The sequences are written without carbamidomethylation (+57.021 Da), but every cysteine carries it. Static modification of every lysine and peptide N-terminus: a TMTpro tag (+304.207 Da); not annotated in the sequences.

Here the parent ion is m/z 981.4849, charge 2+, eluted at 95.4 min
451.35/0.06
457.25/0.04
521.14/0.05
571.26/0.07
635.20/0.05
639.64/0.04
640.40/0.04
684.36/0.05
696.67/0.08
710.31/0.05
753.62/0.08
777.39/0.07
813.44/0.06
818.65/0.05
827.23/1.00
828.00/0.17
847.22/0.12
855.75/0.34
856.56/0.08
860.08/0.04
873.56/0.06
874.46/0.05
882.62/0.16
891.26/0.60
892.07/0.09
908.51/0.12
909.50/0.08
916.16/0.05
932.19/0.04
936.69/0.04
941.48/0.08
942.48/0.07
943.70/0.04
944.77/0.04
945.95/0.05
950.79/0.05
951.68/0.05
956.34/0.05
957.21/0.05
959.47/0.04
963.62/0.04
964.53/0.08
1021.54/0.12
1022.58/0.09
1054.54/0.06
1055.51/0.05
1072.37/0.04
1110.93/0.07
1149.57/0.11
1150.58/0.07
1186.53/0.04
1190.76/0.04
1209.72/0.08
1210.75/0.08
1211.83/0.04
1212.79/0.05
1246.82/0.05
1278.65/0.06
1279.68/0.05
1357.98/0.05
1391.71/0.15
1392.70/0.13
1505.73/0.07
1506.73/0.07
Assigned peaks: y4 (457.25), y5 (571.26), y6 (684.36), y7 (813.44), y8 (941.48), y9 (1054.54), b3 (635.20), b5 (777.39), b6 (908.51), b7 (1021.54), b8 (1149.57), b9 (1278.65), b10 (1391.71), b11 (1505.73), b6 13C (909.50), b7 13C (1022.58), b8 13C (1150.58), b9 13C (1279.68), b10 13C (1392.70), b11 13C (1506.73)
Best match: NSEAAMLQELNFGAY [99%]
Formula: C80[13C]7H133N19[15N]2O28S
Calculated monoisotopic mass: 1960.9525 Da
Precursor error: +1.4 ppm
Matched intensity: 26%
Bonds covered: 8 of 14
Protein match: Protein arginine N-methyltransferase 5 (PRMT5, O14744)
Organism: Homo sapiens
Neutral mass: 1960.955 Da
Termini: one end was not made by the enzyme

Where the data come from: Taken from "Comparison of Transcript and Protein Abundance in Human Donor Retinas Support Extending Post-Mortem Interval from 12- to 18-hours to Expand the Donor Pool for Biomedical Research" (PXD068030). In terms of species, the sample is from Homo sapiens. Recorded for this sample: material: retina (macular punch inferior to fovea); mixed in multiplex: post-mortem interval 12 h and 18 h, 7 donors; fraction: high pH fraction 22% acetonitrile. Protein cleavage by trypsin. MS/MS on Orbitrap Eclipse, fragmentation by CID. MS2 resolution: low (0.5 m/z tolerance).